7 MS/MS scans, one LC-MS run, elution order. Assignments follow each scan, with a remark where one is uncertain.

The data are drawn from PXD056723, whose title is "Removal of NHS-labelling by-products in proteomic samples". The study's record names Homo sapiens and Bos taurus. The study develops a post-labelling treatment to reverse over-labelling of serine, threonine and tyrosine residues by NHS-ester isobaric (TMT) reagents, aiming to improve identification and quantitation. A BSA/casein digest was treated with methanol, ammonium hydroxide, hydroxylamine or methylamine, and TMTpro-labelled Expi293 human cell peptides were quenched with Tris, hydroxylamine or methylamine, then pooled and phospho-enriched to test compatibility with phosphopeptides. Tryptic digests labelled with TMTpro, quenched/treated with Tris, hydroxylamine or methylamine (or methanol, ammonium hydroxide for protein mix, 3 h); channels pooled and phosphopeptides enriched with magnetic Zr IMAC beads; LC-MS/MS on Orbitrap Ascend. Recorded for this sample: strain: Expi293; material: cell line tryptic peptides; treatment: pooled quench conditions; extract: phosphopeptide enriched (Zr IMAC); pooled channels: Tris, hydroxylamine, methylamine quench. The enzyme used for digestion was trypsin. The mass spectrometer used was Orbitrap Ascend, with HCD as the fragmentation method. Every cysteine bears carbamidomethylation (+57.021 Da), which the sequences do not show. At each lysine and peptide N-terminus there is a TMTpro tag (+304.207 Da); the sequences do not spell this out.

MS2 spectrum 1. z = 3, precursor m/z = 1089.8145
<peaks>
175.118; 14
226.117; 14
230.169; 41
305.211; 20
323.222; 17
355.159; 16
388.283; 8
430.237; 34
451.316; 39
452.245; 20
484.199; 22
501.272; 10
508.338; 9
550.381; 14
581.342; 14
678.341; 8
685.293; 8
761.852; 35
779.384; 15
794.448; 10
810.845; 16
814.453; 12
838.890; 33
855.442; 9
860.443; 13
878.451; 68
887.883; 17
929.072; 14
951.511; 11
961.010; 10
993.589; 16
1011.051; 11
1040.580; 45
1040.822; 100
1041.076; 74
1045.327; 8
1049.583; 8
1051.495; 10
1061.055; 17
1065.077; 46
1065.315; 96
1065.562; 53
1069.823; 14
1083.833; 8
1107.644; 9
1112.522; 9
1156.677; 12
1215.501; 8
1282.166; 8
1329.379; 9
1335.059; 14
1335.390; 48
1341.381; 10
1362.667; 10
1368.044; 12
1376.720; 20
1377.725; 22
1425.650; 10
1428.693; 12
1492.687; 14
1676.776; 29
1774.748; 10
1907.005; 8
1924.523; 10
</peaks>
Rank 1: M(ox)PETVPQEEMPGPPLNSES(ph)GEEAPTGR selected as M+1 (possible); else M(ox)PETVPQEEMPGPPLNS(ph)ESGEEAPTGR selected as M+1 (unlikely)
The site of the modification is ambiguous.
Identified fragments (best match):
<peaks>
175.118; 14 [y1]
226.117; 14 [?]
230.169; 41 [?]
305.211; 20 [whole tag]
323.222; 17 [?]
355.159; 16 [internal PQE]
388.283; 8 [?]
430.237; 34 [y4]
451.316; 39 [?]
452.245; 20 [b1]
484.199; 22 [internal PQEE]
501.272; 10 [y5]
508.338; 9 [?]
550.381; 14 [?]
581.342; 14 [?]
678.341; 8 [b3]
685.293; 8 [?]
761.852; 35 [y15-H3PO4++]
779.384; 15 [b4]
794.448; 10 [?]
810.845; 16 [y15++]
814.453; 12 [b5-CH4SO]
838.890; 33 [y17-H3PO4++]
855.442; 9 [?]
860.443; 13 [b5-H2O]
878.451; 68 [b5]
887.883; 17 [y17++]
929.072; 14 [?]
951.511; 11 [?]
961.010; 10 [?]
993.589; 16 [?]
1011.051; 11 [?]
1040.580; 45 [?]
1040.822; 100 [?]
1041.076; 74 [?]
1045.327; 8 [?]
1049.583; 8 [?]
1051.495; 10 [?]
1061.055; 17 [?]
1065.077; 46 [?]
1065.315; 96 [?]
1065.562; 53 [?]
1069.823; 14 [?]
1083.833; 8 [?]
1107.644; 9 [?]
1112.522; 9 [?]
1156.677; 12 [?]
1215.501; 8 [y12-H3PO4]
1282.166; 8 [?]
1329.379; 9 [?]
1335.059; 14 [?]
1335.390; 48 [?]
1341.381; 10 [?]
1362.667; 10 [?]
1368.044; 12 [?]
1376.720; 20 [?]
1377.725; 22 [?]
1425.650; 10 [y14-H3PO4]
1428.693; 12 [b10-CH4SO]
1492.687; 14 [b10]
1676.776; 29 [y17-H3PO4]
1774.748; 10 [y17]
1907.005; 8 [?]
1924.523; 10 [?]
</peaks>

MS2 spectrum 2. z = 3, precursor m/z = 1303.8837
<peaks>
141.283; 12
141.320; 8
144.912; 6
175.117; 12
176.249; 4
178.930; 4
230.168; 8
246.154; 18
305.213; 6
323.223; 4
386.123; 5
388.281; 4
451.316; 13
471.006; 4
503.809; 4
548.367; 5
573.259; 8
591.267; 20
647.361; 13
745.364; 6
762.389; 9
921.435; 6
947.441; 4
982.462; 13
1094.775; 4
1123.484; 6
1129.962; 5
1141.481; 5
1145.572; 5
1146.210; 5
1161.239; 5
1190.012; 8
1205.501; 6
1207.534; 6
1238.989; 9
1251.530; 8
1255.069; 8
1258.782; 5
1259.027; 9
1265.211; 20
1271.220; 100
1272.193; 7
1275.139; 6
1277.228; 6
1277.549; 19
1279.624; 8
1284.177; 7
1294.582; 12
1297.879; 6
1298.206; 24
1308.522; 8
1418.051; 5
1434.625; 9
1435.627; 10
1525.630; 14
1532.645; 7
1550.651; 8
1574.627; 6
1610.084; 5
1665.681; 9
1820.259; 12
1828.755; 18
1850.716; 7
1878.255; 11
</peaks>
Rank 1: NIDDASQMDLFHRDS(ph)DDDQTEEQLDESEAR selected as M+1 (likely); else NIDDASQMDLFHRDS(ph)DDDQ(deam)TEEQLDESEAR (unlikely)
The 1 Da shift has two readings: isotope or deamidation.
Identified fragments (best match):
<peaks>
141.283; 12 [?]
141.320; 8 [?]
144.912; 6 [?]
175.117; 12 [y1]
176.249; 4 [?]
178.930; 4 [?]
230.168; 8 [?]
246.154; 18 [y2]
305.213; 6 [whole tag]
323.223; 4 [?]
386.123; 5 [?]
388.281; 4 [?]
451.316; 13 [?]
471.006; 4 [?]
503.809; 4 [?]
548.367; 5 [?]
573.259; 8 [y5-H2O]
591.267; 20 [y5]
647.361; 13 [b3]
745.364; 6 [b4-NH3]
762.389; 9 [b4]
921.435; 6 [?]
947.441; 4 [y8]
982.462; 13 [?]
1094.775; 4 [?]
1123.484; 6 [?]
1129.962; 5 [?]
1141.481; 5 [?]
1145.572; 5 [?]
1146.210; 5 [?]
1161.239; 5 [?]
1190.012; 8 [?]
1205.501; 6 [?]
1207.534; 6 [?]
1238.989; 9 [?]
1251.530; 8 [?]
1255.069; 8 [?]
1258.782; 5 [?]
1259.027; 9 [y21-H3PO4++]
1265.211; 20 [?]
1271.220; 100 [?]
1272.193; 7 [?]
1275.139; 6 [?]
1277.228; 6 [?]
1277.549; 19 [b9-NH3]
1279.624; 8 [?]
1284.177; 7 [?]
1294.582; 12 [b9]
1297.879; 6 [p-NH3+++]
1298.206; 24 [p-NH3+++ 13C]
1308.522; 8 [?]
1418.051; 5 [?]
1434.625; 9 [y12]
1435.627; 10 [y12 13C]
1525.630; 14 [?]
1532.645; 7 [?]
1550.651; 8 [?]
1574.627; 6 [?]
1610.084; 5 [?]
1665.681; 9 [?]
1820.259; 12 [?]
1828.755; 18 [?]
1850.716; 7 [?]
1878.255; 11 [?]
</peaks>

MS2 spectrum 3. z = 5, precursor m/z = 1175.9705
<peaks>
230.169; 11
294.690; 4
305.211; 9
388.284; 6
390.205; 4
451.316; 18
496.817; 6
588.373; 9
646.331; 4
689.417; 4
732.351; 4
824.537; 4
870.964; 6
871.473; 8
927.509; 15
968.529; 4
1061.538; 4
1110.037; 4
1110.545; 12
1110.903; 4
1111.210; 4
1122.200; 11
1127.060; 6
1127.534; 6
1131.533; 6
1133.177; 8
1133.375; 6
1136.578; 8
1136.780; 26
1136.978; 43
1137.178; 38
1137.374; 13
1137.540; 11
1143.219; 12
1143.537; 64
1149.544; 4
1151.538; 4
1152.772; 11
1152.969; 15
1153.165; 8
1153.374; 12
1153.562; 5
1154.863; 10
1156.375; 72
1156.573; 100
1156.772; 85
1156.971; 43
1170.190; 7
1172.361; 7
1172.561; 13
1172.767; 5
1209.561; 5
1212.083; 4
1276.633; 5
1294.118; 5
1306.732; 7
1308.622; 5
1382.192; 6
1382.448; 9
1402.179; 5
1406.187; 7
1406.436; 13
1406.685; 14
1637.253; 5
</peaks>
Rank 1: SKPAPSESAGYGIPLKDGDEKT(ph)DEEAEGPYS(ph)DNEMLTHK selected as M+2 (unlikely); else SKPAPSESAGYGIPLKDGDEKTDEEAEGPY(ph)S(ph)DNEMLTHK selected as M+2 (unlikely); else SKPAPSESAGYGIPLKDGDEKT(ph)DEEAEGPY(ph)SDNEMLTHK selected as M+2 (unlikely)
The site of the modification is ambiguous.
Identified fragments (best match):
<peaks>
230.169; 11 [?]
294.690; 4 [y2++]
305.211; 9 [whole tag]
388.284; 6 [?]
390.205; 4 [?]
451.316; 18 [y1]
496.817; 6 [b4++]
588.373; 9 [y2]
646.331; 4 [y8++]
689.417; 4 [y3]
732.351; 4 [?]
824.537; 4 [b2]
870.964; 6 [b12++]
871.473; 8 [b12++ 13C]
927.509; 15 [b13++]
968.529; 4 [?]
1061.538; 4 [?]
1110.037; 4 [?]
1110.545; 12 [?]
1110.903; 4 [?]
1111.210; 4 [?]
1122.200; 11 [?]
1127.060; 6 [?]
1127.534; 6 [?]
1131.533; 6 [?]
1133.177; 8 [?]
1133.375; 6 [?]
1136.578; 8 [?]
1136.780; 26 [?]
1136.978; 43 [?]
1137.178; 38 [?]
1137.374; 13 [?]
1137.540; 11 [?]
1143.219; 12 [?]
1143.537; 64 [?]
1149.544; 4 [?]
1151.538; 4 [?]
1152.772; 11 [?]
1152.969; 15 [?]
1153.165; 8 [?]
1153.374; 12 [?]
1153.562; 5 [?]
1154.863; 10 [?]
1156.375; 72 [?]
1156.573; 100 [?]
1156.772; 85 [?]
1156.971; 43 [?]
1170.190; 7 [?]
1172.361; 7 [?]
1172.561; 13 [?]
1172.767; 5 [?]
1209.561; 5 [?]
1212.083; 4 [?]
1276.633; 5 [?]
1294.118; 5 [?]
1306.732; 7 [?]
1308.622; 5 [?]
1382.192; 6 [?]
1382.448; 9 [?]
1402.179; 5 [?]
1406.187; 7 [?]
1406.436; 13 [?]
1406.685; 14 [?]
1637.253; 5 [?]
</peaks>

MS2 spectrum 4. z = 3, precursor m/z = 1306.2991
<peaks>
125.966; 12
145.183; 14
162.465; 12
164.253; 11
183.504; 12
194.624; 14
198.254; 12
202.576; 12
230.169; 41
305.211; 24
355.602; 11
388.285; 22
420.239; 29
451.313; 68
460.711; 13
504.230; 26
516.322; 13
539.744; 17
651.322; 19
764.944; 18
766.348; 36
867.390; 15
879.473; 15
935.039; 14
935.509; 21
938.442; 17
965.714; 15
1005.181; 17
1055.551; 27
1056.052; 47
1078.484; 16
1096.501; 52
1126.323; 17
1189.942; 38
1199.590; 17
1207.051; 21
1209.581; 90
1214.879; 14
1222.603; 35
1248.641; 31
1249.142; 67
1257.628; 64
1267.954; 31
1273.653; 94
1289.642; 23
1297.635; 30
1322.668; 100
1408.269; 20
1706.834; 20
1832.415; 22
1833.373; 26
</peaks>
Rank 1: DSGSDTASAIIPSTTPS(ph)VDSDDESVVKDK selected as M+1 (unlikely); else DSGSDTASAIIPSTTPSVDS(ph)DDESVVKDK selected as M+1 (unlikely); else DSGSDTASAIIPSTTPSVDSDDES(ph)VVKDK selected as M+1 (unlikely)
The site of the modification is ambiguous.
Identified fragments (best match):
<peaks>
125.966; 12 [?]
145.183; 14 [?]
162.465; 12 [?]
164.253; 11 [?]
183.504; 12 [?]
194.624; 14 [?]
198.254; 12 [?]
202.576; 12 [?]
230.169; 41 [?]
305.211; 24 [whole tag]
355.602; 11 [?]
388.285; 22 [?]
420.239; 29 [b1]
451.313; 68 [y1]
460.711; 13 [?]
504.230; 26 [?]
516.322; 13 [?]
539.744; 17 [?]
651.322; 19 [b4]
764.944; 18 [?]
766.348; 36 [b5]
867.390; 15 [b6]
879.473; 15 [?]
935.039; 14 [?]
935.509; 21 [?]
938.442; 17 [b7]
965.714; 15 [?]
1005.181; 17 [?]
1055.551; 27 [y14-H3PO4++]
1056.052; 47 [y14-H3PO4++ 13C]
1078.484; 16 [b9-H2O]
1096.501; 52 [b9]
1126.323; 17 [?]
1189.942; 38 [?]
1199.590; 17 [?]
1207.051; 21 [?]
1209.581; 90 [b10]
1214.879; 14 [?]
1222.603; 35 [?]
1248.641; 31 [y18-H3PO4++]
1249.142; 67 [y18-H3PO4++ 13C]
1257.628; 64 [?]
1267.954; 31 [?]
1273.653; 94 [?]
1289.642; 23 [?]
1297.635; 30 [y18++]
1322.668; 100 [b11]
1408.269; 20 [?]
1706.834; 20 [?]
1832.415; 22 [?]
1833.373; 26 [?]
</peaks>

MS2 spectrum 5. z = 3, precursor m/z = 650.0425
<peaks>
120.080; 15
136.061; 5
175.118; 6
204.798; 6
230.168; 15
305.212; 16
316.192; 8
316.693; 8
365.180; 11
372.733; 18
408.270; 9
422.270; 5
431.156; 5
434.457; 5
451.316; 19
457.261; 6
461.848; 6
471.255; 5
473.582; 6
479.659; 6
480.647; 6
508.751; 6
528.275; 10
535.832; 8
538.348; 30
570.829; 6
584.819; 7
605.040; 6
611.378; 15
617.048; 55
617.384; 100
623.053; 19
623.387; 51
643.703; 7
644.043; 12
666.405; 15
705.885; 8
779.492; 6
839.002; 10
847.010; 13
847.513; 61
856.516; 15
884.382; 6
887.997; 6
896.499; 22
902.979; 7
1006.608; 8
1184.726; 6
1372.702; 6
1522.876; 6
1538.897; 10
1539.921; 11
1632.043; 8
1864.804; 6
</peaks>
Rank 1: TRS(ph)LVGGLLQSK selected as M+1 (likely); else T(ph)RSLVGGLLQSK selected as M+1 (unlikely)
The site of the modification is ambiguous.
Identified fragments (best match):
<peaks>
120.080; 15 [?]
136.061; 5 [?]
175.118; 6 [?]
204.798; 6 [?]
230.168; 15 [?]
305.212; 16 [whole tag]
316.192; 8 [b3-H3PO4++]
316.693; 8 [b3-H3PO4++ 13C]
365.180; 11 [b3++]
372.733; 18 [b4-H3PO4++]
408.270; 9 [?]
422.270; 5 [b5-H3PO4++]
431.156; 5 [?]
434.457; 5 [?]
451.316; 19 [y1]
457.261; 6 [?]
461.848; 6 [?]
471.255; 5 [b5++]
473.582; 6 [?]
479.659; 6 [?]
480.647; 6 [?]
508.751; 6 [?]
528.275; 10 [b7++]
535.832; 8 [b8-H3PO4++]
538.348; 30 [y2]
570.829; 6 [?]
584.819; 7 [b8++]
605.040; 6 [?]
611.378; 15 [?]
617.048; 55 [p-H3PO4+++]
617.384; 100 [p-H3PO4+++ 13C]
623.053; 19 [?]
623.387; 51 [?]
643.703; 7 [p-H2O+++]
644.043; 12 [p-NH3+++]
666.405; 15 [y3]
705.885; 8 [?]
779.492; 6 [y4]
839.002; 10 [?]
847.010; 13 [?]
847.513; 61 [?]
856.516; 15 [?]
884.382; 6 [?]
887.997; 6 [?]
896.499; 22 [?]
902.979; 7 [?]
1006.608; 8 [y7]
1184.726; 6 [?]
1372.702; 6 [?]
1522.876; 6 [?]
1538.897; 10 [?]
1539.921; 11 [?]
1632.043; 8 [?]
1864.804; 6 [?]
</peaks>

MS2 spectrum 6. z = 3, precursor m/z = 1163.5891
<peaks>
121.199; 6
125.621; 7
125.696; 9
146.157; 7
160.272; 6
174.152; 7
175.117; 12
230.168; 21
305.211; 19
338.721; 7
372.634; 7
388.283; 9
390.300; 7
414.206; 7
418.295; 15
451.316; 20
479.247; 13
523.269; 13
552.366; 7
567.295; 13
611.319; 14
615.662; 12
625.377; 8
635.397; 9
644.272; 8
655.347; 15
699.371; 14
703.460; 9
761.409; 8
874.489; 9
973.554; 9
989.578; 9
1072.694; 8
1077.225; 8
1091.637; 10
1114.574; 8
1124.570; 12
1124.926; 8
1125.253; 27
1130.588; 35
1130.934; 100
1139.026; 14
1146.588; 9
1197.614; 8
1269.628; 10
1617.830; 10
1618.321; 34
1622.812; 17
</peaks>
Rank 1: LNNDLVGSTENLLKEDS(ph)CTASSK selected as M+1 (unlikely); else LNNDLVGS(ph)TENLLKEDSCTASSK selected as M+1 (unlikely); else LNNDLVGS(ph)TEN(deam)LLKEDSCTASSK (unlikely); else LNNDLVGSTENLLKEDSCT(ph)ASSK selected as M+1 (unlikely)
Identified fragments (best match):
<peaks>
121.199; 6 [?]
125.621; 7 [?]
125.696; 9 [?]
146.157; 7 [?]
160.272; 6 [?]
174.152; 7 [?]
175.117; 12 [?]
230.168; 21 [?]
305.211; 19 [whole tag]
338.721; 7 [?]
372.634; 7 [?]
388.283; 9 [?]
390.300; 7 [a1]
414.206; 7 [?]
418.295; 15 [b1]
451.316; 20 [y1]
479.247; 13 [y6++]
523.269; 13 [?]
552.366; 7 [?]
567.295; 13 [?]
611.319; 14 [?]
615.662; 12 [?]
625.377; 8 [y3]
635.397; 9 [?]
644.272; 8 [?]
655.347; 15 [?]
699.371; 14 [?]
703.460; 9 [?]
761.409; 8 [b4]
874.489; 9 [b5]
973.554; 9 [b6]
989.578; 9 [?]
1072.694; 8 [?]
1077.225; 8 [?]
1091.637; 10 [?]
1114.574; 8 [?]
1124.570; 12 [?]
1124.926; 8 [?]
1125.253; 27 [?]
1130.588; 35 [p-H3PO4+++]
1130.934; 100 [?]
1139.026; 14 [?]
1146.588; 9 [?]
1197.614; 8 [?]
1269.628; 10 [?]
1617.830; 10 [?]
1618.321; 34 [?]
1622.812; 17 [?]
</peaks>

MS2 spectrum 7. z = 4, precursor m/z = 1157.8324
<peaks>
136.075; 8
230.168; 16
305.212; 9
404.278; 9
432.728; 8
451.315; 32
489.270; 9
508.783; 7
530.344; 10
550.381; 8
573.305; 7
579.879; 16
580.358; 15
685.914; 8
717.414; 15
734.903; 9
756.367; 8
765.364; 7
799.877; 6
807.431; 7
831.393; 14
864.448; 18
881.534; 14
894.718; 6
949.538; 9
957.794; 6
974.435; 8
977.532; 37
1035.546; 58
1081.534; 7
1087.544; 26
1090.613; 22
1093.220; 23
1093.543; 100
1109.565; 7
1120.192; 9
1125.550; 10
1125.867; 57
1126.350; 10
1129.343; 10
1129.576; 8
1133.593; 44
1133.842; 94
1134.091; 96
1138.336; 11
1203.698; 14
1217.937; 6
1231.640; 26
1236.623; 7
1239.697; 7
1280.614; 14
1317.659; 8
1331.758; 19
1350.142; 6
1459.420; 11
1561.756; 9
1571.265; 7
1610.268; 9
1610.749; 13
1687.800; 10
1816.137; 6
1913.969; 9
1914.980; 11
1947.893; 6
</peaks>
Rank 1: MGFVHNFHES(ph)NSLRPVACRHCKALILGIY(ph)K selected as M+1 (unlikely); else MGFVHNFHESNS(ph)LRPVACRHCKALILGIY(ph)K selected as M+1 (unlikely); else MGFVHN(deam)FHES(ph)NSLRPVACRHCKALILGIY(ph)K (unlikely); else MGFVHNFHES(ph)N(deam)SLRPVACRHCKALILGIY(ph)K (unlikely)
Identified fragments (best match):
<peaks>
136.075; 8 [imm Y]
230.168; 16 [?]
305.212; 9 [whole tag]
404.278; 9 [?]
432.728; 8 [y4++]
451.315; 32 [y1]
489.270; 9 [y5++]
508.783; 7 [?]
530.344; 10 [?]
550.381; 8 [?]
573.305; 7 [?]
579.879; 16 [?]
580.358; 15 [?]
685.914; 8 [?]
717.414; 15 [?]
734.903; 9 [?]
756.367; 8 [?]
765.364; 7 [?]
799.877; 6 [?]
807.431; 7 [y3]
831.393; 14 [?]
864.448; 18 [y4]
881.534; 14 [?]
894.718; 6 [?]
949.538; 9 [?]
957.794; 6 [?]
974.435; 8 [b21+++]
977.532; 37 [y5]
1035.546; 58 [?]
1081.534; 7 [?]
1087.544; 26 [?]
1090.613; 22 [y6]
1093.220; 23 [?]
1093.543; 100 [?]
1109.565; 7 [?]
1120.192; 9 [?]
1125.550; 10 [?]
1125.867; 57 [?]
1126.350; 10 [?]
1129.343; 10 [?]
1129.576; 8 [?]
1133.593; 44 [?]
1133.842; 94 [?]
1134.091; 96 [?]
1138.336; 11 [?]
1203.698; 14 [y7]
1217.937; 6 [?]
1231.640; 26 [?]
1236.623; 7 [?]
1239.697; 7 [?]
1280.614; 14 [?]
1317.659; 8 [?]
1331.758; 19 [?]
1350.142; 6 [?]
1459.420; 11 [?]
1561.756; 9 [?]
1571.265; 7 [?]
1610.268; 9 [?]
1610.749; 13 [?]
1687.800; 10 [?]
1816.137; 6 [?]
1913.969; 9 [?]
1914.980; 11 [?]
1947.893; 6 [?]
</peaks>